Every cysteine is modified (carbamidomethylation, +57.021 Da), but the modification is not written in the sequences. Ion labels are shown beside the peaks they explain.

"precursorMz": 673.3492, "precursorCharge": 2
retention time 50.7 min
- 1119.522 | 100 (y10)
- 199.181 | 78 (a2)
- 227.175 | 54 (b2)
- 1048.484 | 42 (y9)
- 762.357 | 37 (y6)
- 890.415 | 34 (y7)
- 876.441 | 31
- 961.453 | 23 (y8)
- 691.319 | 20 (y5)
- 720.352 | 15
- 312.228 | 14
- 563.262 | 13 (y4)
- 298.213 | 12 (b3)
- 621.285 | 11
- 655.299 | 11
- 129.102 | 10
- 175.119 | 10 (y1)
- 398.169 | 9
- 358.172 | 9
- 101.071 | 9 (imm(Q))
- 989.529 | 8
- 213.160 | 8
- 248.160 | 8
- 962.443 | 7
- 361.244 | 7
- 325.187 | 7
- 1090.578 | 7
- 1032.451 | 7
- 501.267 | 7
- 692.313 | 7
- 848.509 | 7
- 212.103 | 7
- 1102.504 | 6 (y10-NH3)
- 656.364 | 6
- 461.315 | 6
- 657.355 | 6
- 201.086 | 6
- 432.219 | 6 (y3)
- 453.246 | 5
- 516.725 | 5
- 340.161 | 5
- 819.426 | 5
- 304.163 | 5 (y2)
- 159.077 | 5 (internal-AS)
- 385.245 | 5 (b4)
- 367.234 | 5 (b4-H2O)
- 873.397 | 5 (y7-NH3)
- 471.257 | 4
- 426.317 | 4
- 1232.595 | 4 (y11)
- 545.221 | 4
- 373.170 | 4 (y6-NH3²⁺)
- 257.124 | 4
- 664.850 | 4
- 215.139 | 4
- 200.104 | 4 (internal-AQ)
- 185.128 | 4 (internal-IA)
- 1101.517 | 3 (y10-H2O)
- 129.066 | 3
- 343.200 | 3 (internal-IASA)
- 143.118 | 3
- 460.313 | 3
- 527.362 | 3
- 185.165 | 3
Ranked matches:
* IIASAQAQMQER, high
Mods: none
Formula: C55H96N18O19S
Theoretical neutral mass: 1344.6820 Da
Backbone bonds with an ion: 11 of 11
Another precursor seems to contribute: AGQTLGVVGESGSGK [z=2] - b2 at 129.066 | b3 at 257.124 | b4 at 358.172 | b5 at 471.257 | y7 at 621.285 | y8 at 720.352 | y9 at 819.426 | y10 at 876.441 | y11 at 989.529 | y12 at 1090.578

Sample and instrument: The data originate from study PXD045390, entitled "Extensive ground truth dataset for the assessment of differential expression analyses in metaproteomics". Digestion protease: trypsin. Precursors were fragmented using HCD; instrument: Orbitrap Exploris 480.